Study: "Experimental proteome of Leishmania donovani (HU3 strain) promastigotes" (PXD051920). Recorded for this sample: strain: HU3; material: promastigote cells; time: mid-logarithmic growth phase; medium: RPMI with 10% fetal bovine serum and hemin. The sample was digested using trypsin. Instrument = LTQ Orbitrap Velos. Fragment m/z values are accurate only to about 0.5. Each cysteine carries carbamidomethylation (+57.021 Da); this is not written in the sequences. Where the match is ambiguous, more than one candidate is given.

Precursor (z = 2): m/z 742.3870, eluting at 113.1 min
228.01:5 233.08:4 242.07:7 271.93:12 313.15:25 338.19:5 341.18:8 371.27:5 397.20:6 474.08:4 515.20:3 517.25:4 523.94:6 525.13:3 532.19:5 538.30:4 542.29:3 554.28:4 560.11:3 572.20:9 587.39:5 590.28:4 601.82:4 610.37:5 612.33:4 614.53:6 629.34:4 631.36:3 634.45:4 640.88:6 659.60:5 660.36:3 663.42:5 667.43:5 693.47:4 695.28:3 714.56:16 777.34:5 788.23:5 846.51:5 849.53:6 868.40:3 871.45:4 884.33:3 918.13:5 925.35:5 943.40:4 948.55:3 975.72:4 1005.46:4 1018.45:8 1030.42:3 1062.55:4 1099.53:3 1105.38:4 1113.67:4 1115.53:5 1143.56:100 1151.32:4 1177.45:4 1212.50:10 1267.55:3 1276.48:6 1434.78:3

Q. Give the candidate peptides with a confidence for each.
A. LAGVPEAMQESVPR (prob. 0.99)

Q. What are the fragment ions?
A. b3 (242.07); y2 (271.93); a4 (313.15); b4 (341.18); y3 (371.27); y10^2 (572.20); y5 (587.39); a7 (610.37); y7 (846.51); b11 (1113.67); y10 (1143.56); b12 (1212.50)

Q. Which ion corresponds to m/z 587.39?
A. m/z 587.39 is labelled y5, which refers to the last 5 residues (ESVPR), charge 1+.

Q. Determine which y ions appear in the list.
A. y2, y3, y5, y7 and y10.

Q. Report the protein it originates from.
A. Dynein axonemal light chain 1 (CGC20_11910, A0A3Q8IC25), residues 23 to 36.